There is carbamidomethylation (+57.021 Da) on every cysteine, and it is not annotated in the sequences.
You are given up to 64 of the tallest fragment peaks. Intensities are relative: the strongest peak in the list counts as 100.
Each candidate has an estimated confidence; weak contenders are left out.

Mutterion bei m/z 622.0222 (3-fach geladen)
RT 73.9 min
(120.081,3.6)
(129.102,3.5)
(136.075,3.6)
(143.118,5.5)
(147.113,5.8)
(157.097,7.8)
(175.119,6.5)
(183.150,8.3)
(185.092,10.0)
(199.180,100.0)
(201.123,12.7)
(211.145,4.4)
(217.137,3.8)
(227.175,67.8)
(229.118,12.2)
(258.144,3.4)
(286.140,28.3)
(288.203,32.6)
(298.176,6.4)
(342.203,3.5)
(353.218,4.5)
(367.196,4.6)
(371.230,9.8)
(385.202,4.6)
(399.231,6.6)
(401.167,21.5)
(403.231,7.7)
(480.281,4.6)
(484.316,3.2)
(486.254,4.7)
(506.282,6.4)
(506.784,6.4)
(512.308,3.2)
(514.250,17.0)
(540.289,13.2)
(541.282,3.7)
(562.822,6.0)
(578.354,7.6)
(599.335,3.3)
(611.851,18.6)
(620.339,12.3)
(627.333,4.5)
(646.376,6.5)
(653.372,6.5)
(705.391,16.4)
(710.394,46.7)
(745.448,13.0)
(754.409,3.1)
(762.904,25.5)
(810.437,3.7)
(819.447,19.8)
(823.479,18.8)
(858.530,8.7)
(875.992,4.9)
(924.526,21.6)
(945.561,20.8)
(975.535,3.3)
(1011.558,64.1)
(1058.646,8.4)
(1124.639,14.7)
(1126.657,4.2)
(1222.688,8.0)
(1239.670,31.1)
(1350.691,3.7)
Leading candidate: ILIDGIDISTIGLHDLR (0.99)
Mods: none | Intensity explained: 72% | Neutral mass: 1863.045 Da | Stretches of unproven order: none
Matched peaks: {"a2": 199.180, "b2": 227.175, "y9": 1011.558, "y6": 710.394, "y2": 288.203, "y11": 1239.670, "internal IDG": 286.140, "y14 2+": 762.904, "y8": 924.526, "internal DGID": 401.167, "y15 2+": 819.447, "y7": 823.479, "y13 2+": 705.391, "y10": 1124.639, "y4": 540.289, "internal IS": 201.123, "y11 2+": 620.339, "internal ID": 229.118, "y3": 403.231, "y1": 175.119, "y5": 653.372, "y9 2+": 506.282, "y9 2+ 13C": 506.784, "y10 2+": 562.822, "y16 2+": 875.992, "y15-H2O 2+": 810.437, "internal LID": 342.203, "a5": 484.316, "b5": 512.308}
Apparently also in the isolation window: SPLSIVTALVDK, charge 2, m/z 621.87; its peaks: y1 147.113, b2 185.092, b3 298.176, y6 646.376, y7 745.448, y8 858.530, y9 945.561, y10 1058.646

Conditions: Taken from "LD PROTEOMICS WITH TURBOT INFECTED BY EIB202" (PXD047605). In terms of species, the sample is from Scophthalmus maximus. Experimental condition: material: liver lipid droplets; time: 48 hours post-injection; treatment: PBS injection (control). The proteins had been digested by trypsin. Data were collected with HCD fragmentation on Q Exactive HF.